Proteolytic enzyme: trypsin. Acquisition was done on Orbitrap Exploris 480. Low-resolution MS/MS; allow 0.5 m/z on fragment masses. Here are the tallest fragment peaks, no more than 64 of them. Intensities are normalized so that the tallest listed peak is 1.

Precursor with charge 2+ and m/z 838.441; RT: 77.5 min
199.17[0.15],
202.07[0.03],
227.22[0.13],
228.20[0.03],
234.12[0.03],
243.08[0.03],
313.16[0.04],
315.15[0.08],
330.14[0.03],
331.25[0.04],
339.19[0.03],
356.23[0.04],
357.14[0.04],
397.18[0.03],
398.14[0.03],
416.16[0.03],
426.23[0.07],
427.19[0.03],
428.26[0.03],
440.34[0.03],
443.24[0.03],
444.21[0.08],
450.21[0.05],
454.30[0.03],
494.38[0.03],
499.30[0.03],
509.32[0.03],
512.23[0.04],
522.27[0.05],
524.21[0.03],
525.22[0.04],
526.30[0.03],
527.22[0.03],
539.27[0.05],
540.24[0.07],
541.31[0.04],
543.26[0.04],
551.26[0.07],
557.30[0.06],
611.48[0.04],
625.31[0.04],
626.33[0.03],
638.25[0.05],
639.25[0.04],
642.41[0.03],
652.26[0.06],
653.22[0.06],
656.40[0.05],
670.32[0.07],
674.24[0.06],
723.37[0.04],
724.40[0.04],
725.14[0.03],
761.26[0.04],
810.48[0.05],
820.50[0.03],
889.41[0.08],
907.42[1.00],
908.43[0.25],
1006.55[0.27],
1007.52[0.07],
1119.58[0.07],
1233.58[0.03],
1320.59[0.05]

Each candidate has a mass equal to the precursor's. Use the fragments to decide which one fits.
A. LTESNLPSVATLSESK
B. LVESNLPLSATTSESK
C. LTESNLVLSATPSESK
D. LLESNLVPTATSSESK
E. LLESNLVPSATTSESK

Chosen: E (LLESNLVPSATTSESK).

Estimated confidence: near certain
Labelled peaks: 199.17 (a2), 227.22 (b2), 234.12 (y2), 356.23 (b3), 443.24 (b4), 450.21 (y4), 454.30 (y9 2+), 539.27 (b5-H2O), 540.24 (b5-NH3), 551.26 (y5), 557.30 (b5), 642.41 (a6), 670.32 (b6), 723.37 (y7), 810.48 (y8), 889.41 (y9-H2O), 907.42 (y9), 908.43 (y9 13C), 1006.55 (y10 or b10-H2O), 1119.58 (y11), 1233.58 (y12), 1320.59 (y13)